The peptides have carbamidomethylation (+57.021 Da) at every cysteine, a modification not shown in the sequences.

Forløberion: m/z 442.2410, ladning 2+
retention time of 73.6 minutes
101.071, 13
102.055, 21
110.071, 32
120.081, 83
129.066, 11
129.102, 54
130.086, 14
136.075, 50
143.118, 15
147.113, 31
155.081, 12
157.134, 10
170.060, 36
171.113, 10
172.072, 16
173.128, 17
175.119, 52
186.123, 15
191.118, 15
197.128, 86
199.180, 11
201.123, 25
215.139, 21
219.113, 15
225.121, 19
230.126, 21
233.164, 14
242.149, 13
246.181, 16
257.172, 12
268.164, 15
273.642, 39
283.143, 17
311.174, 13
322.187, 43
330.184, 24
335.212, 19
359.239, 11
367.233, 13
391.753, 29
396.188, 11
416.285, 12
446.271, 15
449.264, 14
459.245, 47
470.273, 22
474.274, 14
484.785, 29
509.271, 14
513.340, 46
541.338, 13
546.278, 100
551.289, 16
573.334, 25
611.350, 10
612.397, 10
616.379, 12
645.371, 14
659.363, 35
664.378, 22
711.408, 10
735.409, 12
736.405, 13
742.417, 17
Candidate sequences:
#1 [-17.0265]-QILSHFR [firm]
PTMs: cyclisation to pyroglutamate on the N-terminus
Chemical formula: C41H62N12O10
Bond coverage: 5 of 6
Residues the ladder does not order: Q1-I2
Fragment assignments: y1+ at 175.119; y2+ at 322.187; y3+ at 459.245; y4+ at 546.278; y4++ at 273.642; y5+ at 659.363; y5++ at 330.184; b2+ at 225.121; a2+ at 197.128; imm Q at 101.071; imm H at 110.071; imm F at 120.081
Another precursor seems to contribute: IAGVVAAPASQLAR/3 at m/z 441.93, with b3+ at 242.149; y3+ at 359.239; y6+ at 645.371; y7+ at 742.417

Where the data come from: Digest: trypsin. MS/MS on Orbitrap Exploris 480, fragmentation by HCD.